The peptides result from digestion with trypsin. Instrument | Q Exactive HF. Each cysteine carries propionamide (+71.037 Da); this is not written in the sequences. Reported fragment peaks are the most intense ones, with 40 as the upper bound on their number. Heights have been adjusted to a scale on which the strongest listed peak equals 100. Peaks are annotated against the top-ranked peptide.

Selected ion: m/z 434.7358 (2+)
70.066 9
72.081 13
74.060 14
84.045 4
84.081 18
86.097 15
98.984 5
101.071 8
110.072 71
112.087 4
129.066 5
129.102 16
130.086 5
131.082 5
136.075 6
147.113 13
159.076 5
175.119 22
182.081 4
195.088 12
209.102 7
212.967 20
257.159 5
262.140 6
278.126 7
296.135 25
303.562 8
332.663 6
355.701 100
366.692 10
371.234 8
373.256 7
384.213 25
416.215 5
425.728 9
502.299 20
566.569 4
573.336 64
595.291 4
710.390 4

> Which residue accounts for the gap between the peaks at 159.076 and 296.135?
The two peaks differ by 137.059; this matches histidine (H), residue mass 137.059.

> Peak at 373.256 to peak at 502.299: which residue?
The gap amounts to 129.043; the matching residue is glutamate (E) at residue mass 129.043.

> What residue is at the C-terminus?
It is arginine (R).

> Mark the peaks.
* 175.119 = y1
* 373.256 = y3
* 502.299 = y4
* 573.336 = y5
* 710.390 = y6
* 355.701 = y6(2+)
* 384.213 = y7(2+)
* 159.076 = b2
* 296.135 = b3
* 257.159 = y2-NH3
* 278.126 = b3-H2O
* 74.060 = a1
* 131.082 = a2
* 425.728 = prec-H2O(2+)
* 195.088 = int. GH
* 209.102 = int. HA
* 72.081 = immonium V
* 84.045 = immonium E-H2O
* 110.072 = immonium H
* 112.087 = immonium R-NH3

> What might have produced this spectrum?
* TGHAEVVR - secure

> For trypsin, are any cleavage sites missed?
There are none.

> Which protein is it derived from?
Mitochondrial peptide methionine sulfoxide reductase (MSRA, P54149), residues 111 to 118.